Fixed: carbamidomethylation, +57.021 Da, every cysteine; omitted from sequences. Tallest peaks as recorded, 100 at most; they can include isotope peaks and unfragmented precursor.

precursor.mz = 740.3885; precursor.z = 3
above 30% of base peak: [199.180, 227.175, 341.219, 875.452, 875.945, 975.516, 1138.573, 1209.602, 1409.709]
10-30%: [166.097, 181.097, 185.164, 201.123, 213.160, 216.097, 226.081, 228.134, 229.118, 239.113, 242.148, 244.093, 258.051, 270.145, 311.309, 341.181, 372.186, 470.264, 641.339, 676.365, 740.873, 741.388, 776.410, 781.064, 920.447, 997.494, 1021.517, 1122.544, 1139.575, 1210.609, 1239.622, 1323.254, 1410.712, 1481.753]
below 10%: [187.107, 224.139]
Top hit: IINEPTAASLAYGLEKDASQK
Probability correct: 0.90
Calculated mass: 2218.1481 Da | Mass error: -2.0 ppm | Explained intensity: 59% | Bond coverage: 9 of 20 | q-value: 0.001 | Species: Pseudoramibacter alactolyticus | Order not shown by the fragments: P5-T6, S9-L10, G13-E15, K16-K21
Matched peaks:
ion	m/z
a2	199.18
y17^2+	875.45
y11	1209.60
y10	1138.57
y9	975.52
b2	227.18
y13	1409.71
b3	341.22
y10 13C	1139.58
y6	676.37
y13 13C	1410.71
NE internal	244.09
SQ internal	216.10
y11 13C	1210.61
SL internal	201.12
NE-H2O internal	226.08
y15^2+	776.41
PTAA internal	341.18
IN internal	228.13
b4	470.26
PTA internal	270.15

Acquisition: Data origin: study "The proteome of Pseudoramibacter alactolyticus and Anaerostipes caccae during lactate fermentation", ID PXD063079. The study's record names Anaerostipes caccae and Pseudoramibacter alactolyticus. Recorded for this sample: material: cells; time: mid-exponential phase. The digestion used trypsin. Run on Q Exactive, fragmented with HCD.